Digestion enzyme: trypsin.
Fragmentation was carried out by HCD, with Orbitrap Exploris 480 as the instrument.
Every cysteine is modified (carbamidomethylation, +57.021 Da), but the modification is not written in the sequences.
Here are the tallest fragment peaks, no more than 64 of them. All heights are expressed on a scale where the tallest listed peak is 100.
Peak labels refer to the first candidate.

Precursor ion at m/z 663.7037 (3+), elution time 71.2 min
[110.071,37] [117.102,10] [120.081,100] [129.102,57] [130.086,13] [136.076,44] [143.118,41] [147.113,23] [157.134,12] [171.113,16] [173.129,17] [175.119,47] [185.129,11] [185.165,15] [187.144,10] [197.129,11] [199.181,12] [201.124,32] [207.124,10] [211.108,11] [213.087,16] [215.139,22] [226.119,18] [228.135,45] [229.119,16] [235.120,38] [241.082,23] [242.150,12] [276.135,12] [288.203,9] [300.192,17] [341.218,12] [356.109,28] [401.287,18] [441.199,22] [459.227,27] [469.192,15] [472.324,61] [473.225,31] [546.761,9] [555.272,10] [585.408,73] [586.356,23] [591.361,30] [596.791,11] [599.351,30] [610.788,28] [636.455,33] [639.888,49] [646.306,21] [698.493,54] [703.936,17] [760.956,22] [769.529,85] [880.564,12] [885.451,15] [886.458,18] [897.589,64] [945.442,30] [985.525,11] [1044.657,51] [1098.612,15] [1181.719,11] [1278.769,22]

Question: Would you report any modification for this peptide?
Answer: Yes. Modification list: cyclisation to pyroglutamate on the N-terminus.

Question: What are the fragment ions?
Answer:
* 175.12 = y1
* 288.20 = y2
* 401.29 = y3
* 472.32 = y4
* 585.41 = y5
* 698.49 = y6
* 769.53 = y7
* 897.59 = y8
* 1044.66 = y9
* 1181.72 = y10
* 591.36 = y10^2+
* 1278.77 = y11
* 639.89 = y11^2+
* 703.94 = y12^2+
* 760.96 = y13^2+
* 241.08 = b2
* 356.11 = b3
* 469.19 = b4
* 945.44 = b8
* 473.23 = b8^2+
* 546.76 = b9^2+
* 610.79 = b10^2+
* 646.31 = b11^2+
* 880.56 = y8-NH3
* 213.09 = a2
* 441.20 = a4
* 157.13 = int(AL-CO)
* 185.13 = int(AL)
* 201.12 = int(DL-CO)
* 207.12 = int(PH-CO)
* 228.14 = int(LN)
* 229.12 = int(DL)
* 235.12 = int(PH)
* 276.14 = int(FQ)
* 110.07 = immonium H
* 120.08 = immonium F

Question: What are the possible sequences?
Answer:
- [Gln->pyro-Glu]-QEDLNKPHFQALLAIIR	0.99

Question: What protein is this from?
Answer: Helix-turn-helix domain-containing protein (GQ588_13650, A0A857DJS1), residues 277 to 293.

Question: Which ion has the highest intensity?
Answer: m/z 120.081 is labelled immonium F, which refers to the immonium ion of phenylalanine.